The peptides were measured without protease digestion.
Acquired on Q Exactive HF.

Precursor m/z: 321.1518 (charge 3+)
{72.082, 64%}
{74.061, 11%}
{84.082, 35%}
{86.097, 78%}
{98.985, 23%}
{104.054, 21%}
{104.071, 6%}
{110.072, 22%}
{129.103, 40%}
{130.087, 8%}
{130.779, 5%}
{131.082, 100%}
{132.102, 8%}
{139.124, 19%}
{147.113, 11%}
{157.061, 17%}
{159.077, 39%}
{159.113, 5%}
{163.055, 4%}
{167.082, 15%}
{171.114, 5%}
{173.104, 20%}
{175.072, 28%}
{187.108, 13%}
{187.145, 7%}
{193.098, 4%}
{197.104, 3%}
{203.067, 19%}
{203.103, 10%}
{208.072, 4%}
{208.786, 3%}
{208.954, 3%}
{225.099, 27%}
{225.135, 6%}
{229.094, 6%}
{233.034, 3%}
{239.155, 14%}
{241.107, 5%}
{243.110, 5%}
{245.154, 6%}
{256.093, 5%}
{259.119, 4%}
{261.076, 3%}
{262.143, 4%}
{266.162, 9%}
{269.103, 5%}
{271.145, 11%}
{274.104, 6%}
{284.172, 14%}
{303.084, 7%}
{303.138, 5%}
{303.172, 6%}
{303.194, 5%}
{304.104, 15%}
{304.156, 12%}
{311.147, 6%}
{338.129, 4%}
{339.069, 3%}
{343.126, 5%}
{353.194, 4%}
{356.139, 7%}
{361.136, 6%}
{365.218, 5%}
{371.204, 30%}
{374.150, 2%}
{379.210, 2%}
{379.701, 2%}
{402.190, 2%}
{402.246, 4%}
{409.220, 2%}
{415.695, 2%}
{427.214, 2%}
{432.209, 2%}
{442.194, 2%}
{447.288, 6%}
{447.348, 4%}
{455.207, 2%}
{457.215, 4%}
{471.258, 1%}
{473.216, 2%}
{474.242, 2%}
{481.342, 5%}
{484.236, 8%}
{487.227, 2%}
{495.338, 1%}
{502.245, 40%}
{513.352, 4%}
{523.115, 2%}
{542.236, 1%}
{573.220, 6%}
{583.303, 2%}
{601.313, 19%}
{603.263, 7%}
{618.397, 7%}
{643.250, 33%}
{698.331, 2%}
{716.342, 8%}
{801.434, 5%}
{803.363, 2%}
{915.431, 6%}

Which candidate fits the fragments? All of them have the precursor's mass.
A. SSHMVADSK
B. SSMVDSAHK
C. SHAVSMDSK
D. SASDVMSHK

Select D (SASDVMSHK).

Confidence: 0.99
Labelled peaks: 72.08: immonium V, 74.06: y(1)++, 84.08: immonium K-NH3, 104.05: immonium M, 110.07: immonium H, 129.10: y(1)-H2O+, 130.09: y(1)-NH3+, 131.08: a(2)+, 147.11: y(1)+, 159.08: b(2)+, 243.11: y(4)-NH3++, 256.09: int. ASD-H2O, 266.16: y(2)-H2O+, 274.10: int. ASD, 284.17: y(2)+, 338.13: int. MSH-H2O, 343.13: b(4)-H2O+, 353.19: y(3)-H2O+, 356.14: int. MSH, 361.14: b(4)+, 371.20: y(3)+, 402.19: y(7)++, 442.19: b(5)-H2O+, 455.21: int. VMSH, 484.24: y(4)-H2O+, 502.25: y(4)+, 583.30: y(5)-H2O+, 601.31: y(5)+, 698.33: y(6)-H2O+, 716.34: y(6)+